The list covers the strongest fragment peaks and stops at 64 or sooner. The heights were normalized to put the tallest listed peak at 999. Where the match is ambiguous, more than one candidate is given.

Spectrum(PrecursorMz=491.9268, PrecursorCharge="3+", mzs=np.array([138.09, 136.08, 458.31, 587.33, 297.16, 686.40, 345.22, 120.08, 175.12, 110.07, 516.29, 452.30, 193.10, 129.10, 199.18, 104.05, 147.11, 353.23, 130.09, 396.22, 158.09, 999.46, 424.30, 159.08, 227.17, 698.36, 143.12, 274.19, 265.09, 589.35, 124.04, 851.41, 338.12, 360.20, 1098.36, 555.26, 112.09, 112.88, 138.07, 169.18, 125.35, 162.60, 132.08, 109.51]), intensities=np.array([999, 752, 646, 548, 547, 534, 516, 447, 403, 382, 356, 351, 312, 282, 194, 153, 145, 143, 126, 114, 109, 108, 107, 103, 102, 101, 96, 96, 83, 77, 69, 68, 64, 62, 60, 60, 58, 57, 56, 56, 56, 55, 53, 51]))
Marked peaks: 175.12 -> y1; 274.19 -> y2; 345.22 -> y3; 458.31 -> y4; 353.23 -> b3; 452.30 -> b4; 698.36 -> b6; 158.09 -> y1-NH3; 851.41 -> b8-H2O; 424.30 -> a4; 104.05 -> Imm-M; 112.09 -> Imm-R-NH3
Potential peptides:
1. RPVVMDNGM[Oxidation]IAVR, 60%
2. RPVVM[Oxidation]DNGMIAVR, 35%
From protein: Lipoamide acyltransferase component of branched-chain alpha-keto acid dehydrogenase complex (bfmBB, P37942)
Protein positions: 372-384
Organism: Bacillus subtilis
Observed mass: 1472.759 Da

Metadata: Sampled organism(s): Bacillus subtilis subsp. subtilis str. 168. The sample: strain: 168. Proteins were subjected to digestion with trypsin. The peptides were measured on Q Exactive.